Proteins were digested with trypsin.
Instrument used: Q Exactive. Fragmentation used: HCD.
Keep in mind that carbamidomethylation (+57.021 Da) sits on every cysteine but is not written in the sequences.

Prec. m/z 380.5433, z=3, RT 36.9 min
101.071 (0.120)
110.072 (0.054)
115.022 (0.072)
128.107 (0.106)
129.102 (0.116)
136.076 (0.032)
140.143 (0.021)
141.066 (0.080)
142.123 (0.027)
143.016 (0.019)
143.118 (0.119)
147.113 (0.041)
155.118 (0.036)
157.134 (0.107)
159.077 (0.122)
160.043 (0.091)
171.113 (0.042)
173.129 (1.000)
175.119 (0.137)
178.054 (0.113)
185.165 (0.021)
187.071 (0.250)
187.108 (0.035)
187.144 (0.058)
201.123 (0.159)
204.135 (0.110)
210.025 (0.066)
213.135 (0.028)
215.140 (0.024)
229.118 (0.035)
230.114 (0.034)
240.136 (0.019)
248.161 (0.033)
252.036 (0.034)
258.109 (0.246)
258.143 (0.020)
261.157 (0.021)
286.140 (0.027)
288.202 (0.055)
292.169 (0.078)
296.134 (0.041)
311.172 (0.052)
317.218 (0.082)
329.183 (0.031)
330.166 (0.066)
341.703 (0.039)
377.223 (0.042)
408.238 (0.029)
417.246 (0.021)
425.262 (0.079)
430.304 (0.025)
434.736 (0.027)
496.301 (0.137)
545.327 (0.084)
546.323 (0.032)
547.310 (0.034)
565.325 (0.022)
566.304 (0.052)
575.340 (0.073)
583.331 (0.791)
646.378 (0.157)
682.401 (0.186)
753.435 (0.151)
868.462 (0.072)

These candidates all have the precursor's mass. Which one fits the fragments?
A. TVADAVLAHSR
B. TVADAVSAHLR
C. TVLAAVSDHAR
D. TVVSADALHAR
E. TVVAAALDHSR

TVADAVSAHLR, candidate B.

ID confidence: 99%
Identified fragments: 110.07 -> imm. H, 141.07 -> SA-H2O internal, 143.12 -> VA-CO internal, 159.08 -> SA internal, 171.11 -> VA internal, 173.13 -> a2, 175.12 -> y1, 187.07 -> AD internal, 187.11 -> VS internal, 201.12 -> b2, 213.14 -> y3 2+, 240.14 -> AVS-H2O internal, 258.11 -> ADA internal, 258.14 -> AVS internal, 286.14 -> VAD internal, 288.20 -> y2, 292.17 -> y5 2+, 296.13 -> SAH internal, 329.18 -> AVSA internal, 341.70 -> y6 2+, 377.22 -> y7 2+, 408.24 -> y3-NH3, 425.26 -> y3, 434.74 -> y8 2+, 496.30 -> y4, 565.33 -> y5-H2O, 566.30 -> y5-NH3, 583.33 -> y5, 682.40 -> y6, 753.44 -> y7, 868.46 -> y8